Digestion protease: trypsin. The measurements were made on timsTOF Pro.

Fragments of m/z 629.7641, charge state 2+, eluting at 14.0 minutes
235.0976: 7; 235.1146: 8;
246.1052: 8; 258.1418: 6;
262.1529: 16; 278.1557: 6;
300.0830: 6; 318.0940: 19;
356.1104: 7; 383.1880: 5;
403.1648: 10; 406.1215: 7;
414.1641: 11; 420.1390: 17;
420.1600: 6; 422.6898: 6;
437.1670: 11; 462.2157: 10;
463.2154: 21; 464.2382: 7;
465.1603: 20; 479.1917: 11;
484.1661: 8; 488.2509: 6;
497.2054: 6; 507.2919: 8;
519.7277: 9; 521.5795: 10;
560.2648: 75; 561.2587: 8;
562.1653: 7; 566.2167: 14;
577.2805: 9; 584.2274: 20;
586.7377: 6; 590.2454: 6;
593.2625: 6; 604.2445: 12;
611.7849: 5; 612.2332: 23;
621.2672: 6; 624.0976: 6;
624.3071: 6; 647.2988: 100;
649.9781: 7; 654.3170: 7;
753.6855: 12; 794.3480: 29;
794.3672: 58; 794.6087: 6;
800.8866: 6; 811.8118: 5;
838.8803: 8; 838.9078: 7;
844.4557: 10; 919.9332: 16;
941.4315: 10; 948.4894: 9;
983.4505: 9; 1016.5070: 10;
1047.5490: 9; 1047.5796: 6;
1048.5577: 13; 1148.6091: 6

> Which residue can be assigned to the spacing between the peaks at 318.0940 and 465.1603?
Here the gap is 147.0663, a match for phenylalanine (F) with its residue mass of 147.0684.

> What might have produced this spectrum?
  DSDFFSPSNDK 0.99

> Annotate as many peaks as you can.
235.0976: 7 ?; 235.1146: 8 ?;
246.1052: 8 ?; 258.1418: 6 ?;
262.1529: 16 ?; 278.1557: 6 ?;
300.0830: 6 b(3)-18; 318.0940: 19 b(3);
356.1104: 7 ?; 383.1880: 5 ?;
403.1648: 10 ?; 406.1215: 7 ?;
414.1641: 11 int. PSND; 420.1390: 17 ?;
420.1600: 6 ?; 422.6898: 6 ?;
437.1670: 11 a(4); 462.2157: 10 y(8)-18^2;
463.2154: 21 y(4); 464.2382: 7 ?;
465.1603: 20 b(4); 479.1917: 11 ?;
484.1661: 8 ?; 488.2509: 6 ?;
497.2054: 6 int. SDFF; 507.2919: 8 ?;
519.7277: 9 y(9)-18^2; 521.5795: 10 ?;
560.2648: 75 y(5); 561.2587: 8 ?;
562.1653: 7 ?; 566.2167: 14 ?;
577.2805: 9 ?; 584.2274: 20 ?;
586.7377: 6 ?; 590.2454: 6 ?;
593.2625: 6 ?; 604.2445: 12 ?;
611.7849: 5 ?; 612.2332: 23 b(5);
621.2672: 6 ?; 624.0976: 6 ?;
624.3071: 6 ?; 647.2988: 100 y(6);
649.9781: 7 ?; 654.3170: 7 ?;
753.6855: 12 ?; 794.3480: 29 ?;
794.3672: 58 y(7); 794.6087: 6 ?;
800.8866: 6 ?; 811.8118: 5 ?;
838.8803: 8 ?; 838.9078: 7 ?;
844.4557: 10 ?; 919.9332: 16 ?;
941.4315: 10 y(8); 948.4894: 9 ?;
983.4505: 9 ?; 1016.5070: 10 ?;
1047.5490: 9 ?; 1047.5796: 6 ?;
1048.5577: 13 ?; 1148.6091: 6 ?